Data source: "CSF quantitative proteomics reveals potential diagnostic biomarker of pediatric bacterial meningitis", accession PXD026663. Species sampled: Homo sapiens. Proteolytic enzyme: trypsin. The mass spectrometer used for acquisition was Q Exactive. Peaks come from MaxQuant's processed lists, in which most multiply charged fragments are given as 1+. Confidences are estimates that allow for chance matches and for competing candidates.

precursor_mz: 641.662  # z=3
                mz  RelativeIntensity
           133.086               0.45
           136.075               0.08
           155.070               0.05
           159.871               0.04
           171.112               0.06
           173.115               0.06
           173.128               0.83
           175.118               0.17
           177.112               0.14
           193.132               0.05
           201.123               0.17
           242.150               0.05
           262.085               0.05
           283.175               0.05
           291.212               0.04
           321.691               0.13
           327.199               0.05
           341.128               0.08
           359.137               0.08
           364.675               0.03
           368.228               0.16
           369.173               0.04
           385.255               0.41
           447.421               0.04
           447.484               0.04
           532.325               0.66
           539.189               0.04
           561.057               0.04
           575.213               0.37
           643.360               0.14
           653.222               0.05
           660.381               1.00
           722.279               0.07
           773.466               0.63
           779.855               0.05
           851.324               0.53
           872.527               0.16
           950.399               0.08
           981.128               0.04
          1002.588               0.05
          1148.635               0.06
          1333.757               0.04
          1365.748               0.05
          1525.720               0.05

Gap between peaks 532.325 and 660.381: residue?
The residue matching the gap of 128.056 is glutamine (Q), residue mass 128.059.

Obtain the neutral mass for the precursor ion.
The m/z less the proton mass (1.00728), all multiplied by 3, is 1921.964 Da.

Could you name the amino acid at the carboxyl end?
Arginine (R)

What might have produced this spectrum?
1) SIPTC[Carbamidomethyl]TDFEVIQFPLR (99%)

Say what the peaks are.
173.128 a2
175.118 y1
193.132 y3++
201.123 b2
242.150 internal-IQ
262.085 internal-TC[Carbamidomethyl]
341.128 internal-PTC[Carbamidomethyl]-H2O
359.137 internal-PTC[Carbamidomethyl]
368.228 y3-NH3
385.255 y3
532.325 y4
575.213 internal-PTC[Carbamidomethyl]TD
643.360 y5-NH3
660.381 y5
722.279 internal-PTC[Carbamidomethyl]TDF
773.466 y6
872.527 y7
1148.635 y9

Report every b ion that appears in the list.
b2.

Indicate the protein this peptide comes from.
SPARC-like protein 1 (SPARCL1, Q14515), residues 511 to 526.

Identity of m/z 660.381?
The ion y5 accounts for m/z 660.381: the last 5 residues (QFPLR), charge 1+.

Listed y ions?
y1, y3, y4, y5, y6, y7 and y9.